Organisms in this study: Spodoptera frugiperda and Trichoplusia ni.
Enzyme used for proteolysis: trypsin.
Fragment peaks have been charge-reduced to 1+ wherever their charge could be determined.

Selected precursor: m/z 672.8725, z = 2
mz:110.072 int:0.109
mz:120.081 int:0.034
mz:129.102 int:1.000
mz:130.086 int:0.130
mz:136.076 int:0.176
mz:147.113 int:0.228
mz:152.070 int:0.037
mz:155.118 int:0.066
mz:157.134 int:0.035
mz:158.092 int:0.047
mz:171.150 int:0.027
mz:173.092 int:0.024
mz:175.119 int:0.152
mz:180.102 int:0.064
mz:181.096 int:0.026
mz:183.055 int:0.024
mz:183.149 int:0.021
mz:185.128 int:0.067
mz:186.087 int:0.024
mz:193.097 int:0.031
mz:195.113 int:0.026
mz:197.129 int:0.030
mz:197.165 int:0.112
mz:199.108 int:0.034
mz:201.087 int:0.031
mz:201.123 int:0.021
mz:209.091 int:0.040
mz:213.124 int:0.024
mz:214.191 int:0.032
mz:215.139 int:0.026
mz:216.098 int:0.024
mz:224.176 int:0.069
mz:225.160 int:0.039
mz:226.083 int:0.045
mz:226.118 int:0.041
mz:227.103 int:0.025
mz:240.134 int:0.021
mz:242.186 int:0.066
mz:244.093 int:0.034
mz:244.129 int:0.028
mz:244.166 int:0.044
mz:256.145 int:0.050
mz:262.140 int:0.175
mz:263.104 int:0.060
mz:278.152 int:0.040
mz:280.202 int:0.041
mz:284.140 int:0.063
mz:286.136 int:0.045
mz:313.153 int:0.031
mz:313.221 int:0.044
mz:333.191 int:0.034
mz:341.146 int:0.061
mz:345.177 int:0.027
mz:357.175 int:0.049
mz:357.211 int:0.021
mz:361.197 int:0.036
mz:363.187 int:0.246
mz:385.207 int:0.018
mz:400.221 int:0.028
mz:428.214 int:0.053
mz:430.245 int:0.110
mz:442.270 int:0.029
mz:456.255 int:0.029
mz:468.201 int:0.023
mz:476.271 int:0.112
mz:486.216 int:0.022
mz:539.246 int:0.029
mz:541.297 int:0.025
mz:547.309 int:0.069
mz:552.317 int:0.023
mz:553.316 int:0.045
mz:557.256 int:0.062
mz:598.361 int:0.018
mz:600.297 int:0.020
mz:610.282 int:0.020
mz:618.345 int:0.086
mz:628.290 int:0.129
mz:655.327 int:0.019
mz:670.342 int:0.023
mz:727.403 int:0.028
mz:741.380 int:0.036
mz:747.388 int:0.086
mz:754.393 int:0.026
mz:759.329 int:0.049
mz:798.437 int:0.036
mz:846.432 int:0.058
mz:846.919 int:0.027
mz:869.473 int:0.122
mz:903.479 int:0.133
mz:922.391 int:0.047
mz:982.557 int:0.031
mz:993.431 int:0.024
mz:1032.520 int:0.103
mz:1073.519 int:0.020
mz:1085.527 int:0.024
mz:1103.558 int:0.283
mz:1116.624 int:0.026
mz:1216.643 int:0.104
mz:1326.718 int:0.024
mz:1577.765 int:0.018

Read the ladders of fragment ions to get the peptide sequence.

Given a precursor m/z of 672.8725 and a charge of 2+, the neutral mass equals 1343.730 Da.

The y series is read from the C-terminus and starts from water plus a proton (19.018):
y1 147.113: +128.095 = K
y2 262.140: +115.027 = D
y3 363.187: +101.047 = T
y4 476.271: +113.084 = L/I
y5 547.309: +71.038 = A
y6 618.345: +71.036 = A
y7 747.388: +129.043 = E
y(n) 903.479: +156.091 = a gap (could be R, or G + V, in either order)
y(n) 1032.520: +129.041 = E
y(n) 1103.558: +71.038 = A
y(n) 1216.643: +113.085 = L/I
Last y ion to MH+: 128.09 = K

We read the b series from the N-terminus, starting from a proton (1.007):
b2 242.186: +241.179 = a gap (could be K + L/I, in either order)
b3 313.221: +71.035 = A
b4 442.270: +129.049 = E
b(n) 598.361: +156.091 = a gap (could be R, or G + V, in either order)
b(n) 727.403: +129.042 = E
b(n) 798.437: +71.034 = A
b(n) 869.473: +71.036 = A
b(n) 982.557: +113.084 = L/I
From: last b ion; to: whole peptide (MH+ - H2O); difference: 344.17 = an open gap

These singly charged ions give only part of the sequence: KLAE<gap 156.091>EAALTDK. Each L may be isoleucine.

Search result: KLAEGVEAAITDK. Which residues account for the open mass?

156.091 = GV (calculated 156.090)
Calculated mass 1343.730 Da; observed 1343.730 Da.

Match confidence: very high
Annotation: 129.10 [y1-H2O+], 130.09 [y1-NH3+], 147.11 [y1+], 214.19 [a2+], 224.18 [b2-H2O+], 225.16 [b2-NH3+], 242.19 [b2+], 244.13 [y2-H2O+], 262.14 [y2+], 313.22 [b3+], 345.18 [y3-H2O+], 357.18 [internal AEGV], 357.21 [internal AAIT], 363.19 [y3+], 385.21 [internal EAAI], 442.27 [b4+], 476.27 [y4+], 547.31 [y5+], 598.36 [b6+], 618.35 [y6+], 727.40 [b7+], 747.39 [y7+], 798.44 [b8+], 869.47 [b9+], 903.48 [y9+], 982.56 [b10+], 1032.52 [y10+], 1103.56 [y11+], 1216.64 [y12+]